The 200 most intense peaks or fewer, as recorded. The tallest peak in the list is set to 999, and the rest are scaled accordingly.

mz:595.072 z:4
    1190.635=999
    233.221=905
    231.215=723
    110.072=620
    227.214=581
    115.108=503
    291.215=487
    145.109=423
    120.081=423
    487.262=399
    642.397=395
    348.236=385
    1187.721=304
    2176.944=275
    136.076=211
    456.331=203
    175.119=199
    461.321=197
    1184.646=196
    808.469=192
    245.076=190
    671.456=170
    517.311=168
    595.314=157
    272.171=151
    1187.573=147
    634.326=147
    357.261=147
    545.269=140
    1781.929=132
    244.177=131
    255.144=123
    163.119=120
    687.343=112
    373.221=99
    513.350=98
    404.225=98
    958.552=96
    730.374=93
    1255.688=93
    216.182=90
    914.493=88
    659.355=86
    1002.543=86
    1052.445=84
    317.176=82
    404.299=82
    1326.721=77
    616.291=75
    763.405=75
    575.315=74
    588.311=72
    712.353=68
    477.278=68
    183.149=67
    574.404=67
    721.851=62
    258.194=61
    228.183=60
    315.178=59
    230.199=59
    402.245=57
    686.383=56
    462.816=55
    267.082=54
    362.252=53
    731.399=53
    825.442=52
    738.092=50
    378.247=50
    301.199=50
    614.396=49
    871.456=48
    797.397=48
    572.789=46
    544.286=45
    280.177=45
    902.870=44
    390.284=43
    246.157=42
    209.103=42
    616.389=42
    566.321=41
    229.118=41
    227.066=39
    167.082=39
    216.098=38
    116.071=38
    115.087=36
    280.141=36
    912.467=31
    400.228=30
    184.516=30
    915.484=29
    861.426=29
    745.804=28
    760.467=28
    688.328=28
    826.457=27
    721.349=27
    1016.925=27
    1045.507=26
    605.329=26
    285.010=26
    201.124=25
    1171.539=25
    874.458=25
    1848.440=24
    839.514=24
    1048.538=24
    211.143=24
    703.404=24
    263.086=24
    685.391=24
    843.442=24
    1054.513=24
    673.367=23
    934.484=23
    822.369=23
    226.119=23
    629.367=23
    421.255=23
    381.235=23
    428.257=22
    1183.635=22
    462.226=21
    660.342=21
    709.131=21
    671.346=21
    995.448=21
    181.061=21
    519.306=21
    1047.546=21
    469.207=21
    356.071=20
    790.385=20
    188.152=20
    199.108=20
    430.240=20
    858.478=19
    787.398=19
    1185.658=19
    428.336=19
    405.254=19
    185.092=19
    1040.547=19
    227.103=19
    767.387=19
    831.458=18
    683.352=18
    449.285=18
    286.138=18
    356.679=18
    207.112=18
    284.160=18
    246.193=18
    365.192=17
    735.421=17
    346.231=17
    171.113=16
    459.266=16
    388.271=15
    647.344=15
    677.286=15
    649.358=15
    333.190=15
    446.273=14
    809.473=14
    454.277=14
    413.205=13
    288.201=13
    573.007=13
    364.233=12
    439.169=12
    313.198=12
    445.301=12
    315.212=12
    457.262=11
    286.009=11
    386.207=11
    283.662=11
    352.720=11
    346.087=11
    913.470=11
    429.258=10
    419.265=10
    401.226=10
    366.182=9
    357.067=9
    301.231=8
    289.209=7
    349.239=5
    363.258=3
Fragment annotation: y1 291.215, y2 348.236, y3 461.321, y4 574.404, y5 671.456, y9 1184.646, y10 1255.688, y11 1326.721, b1 244.177, b2 381.235, b6 843.442, b7 914.493, b12^2+ 721.349, b5-H2O 712.353, b5-H2O^2+ 356.679, b6-H2O 825.442, b10-H2O^2+ 588.311, a1 216.182, int AHA 280.141, imm H 110.072, imm F 120.081, cleaved tag 145.109, reporter ion 115.108, y2 iso1 349.239, y9 iso1 1185.658
Putative IDs:
  (+144.10)-VHFDSLAHAAPEHQPLLGK(+144.10), carrying a sodium ion in place of a proton (+21.982 Da) at an undetermined site (confidence 0.90)
From protein: Protein HitA (hitA, O07817)
Species: Neisseria gonorrhoeae
Precursor neutral mass: 2376.259 Da

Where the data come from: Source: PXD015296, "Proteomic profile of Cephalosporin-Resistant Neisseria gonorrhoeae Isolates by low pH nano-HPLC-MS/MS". The biological source of the sample is Neisseria gonorrhoeae. Sample details: material: cells; medium: GC agar; time: 20 h growth; extract: whole-cell lysate, tryptic peptides; itraq channels: reference strain ATCC 49226 (114) and three cephalosporin-resistant clinical isolates (115, 116, 117). Protease: trypsin. The mass spectrometer was Q Exactive.